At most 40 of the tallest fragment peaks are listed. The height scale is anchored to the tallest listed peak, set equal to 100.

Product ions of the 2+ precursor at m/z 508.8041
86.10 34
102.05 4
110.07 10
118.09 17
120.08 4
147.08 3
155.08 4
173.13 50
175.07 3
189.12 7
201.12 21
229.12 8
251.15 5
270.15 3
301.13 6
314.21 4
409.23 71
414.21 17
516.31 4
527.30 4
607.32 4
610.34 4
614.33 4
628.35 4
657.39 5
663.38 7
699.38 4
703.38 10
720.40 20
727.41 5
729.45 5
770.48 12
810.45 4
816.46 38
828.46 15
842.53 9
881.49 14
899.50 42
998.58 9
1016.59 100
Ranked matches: {"SSLQKLLEV": 0.99}
Formula: C45H81N11O15
Precursor error: +2.2 ppm
Intensity explained: 17%
Cleavages seen: 5 of 8
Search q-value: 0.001
Order not fixed by the main ion series: Q4-L6
Peak labels:
- immonium L/I, 86.10
- y1, 118.09
- b7, 770.48
- y7, 842.53
- y2-H2O, 229.12
- y6, 729.45
- b6, 657.39
- immonium E, 102.05
- a2, 147.08
- b3-H2O, 270.15
- b2, 175.07
Probably mixed in: SLLYHLTAV, charge 2, m/z 508.79; its peaks: y2 189.12, b2 201.12, b3 314.21, b5 614.33, y6 703.38, b6 727.41, y7 816.46, b7 828.46

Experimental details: Sample origin: Homo sapiens. The sample: run type: fraction series; strain: SK-N-MC expressing HLA-A*02:01; material: cells; health: Ewing sarcoma; treatment: untreated; extract: HLA class I peptides (bb7.2 immunoprecipitation); fraction: 8. The analysis was done without digesting the sample with a protease. The data come from Orbitrap Fusion.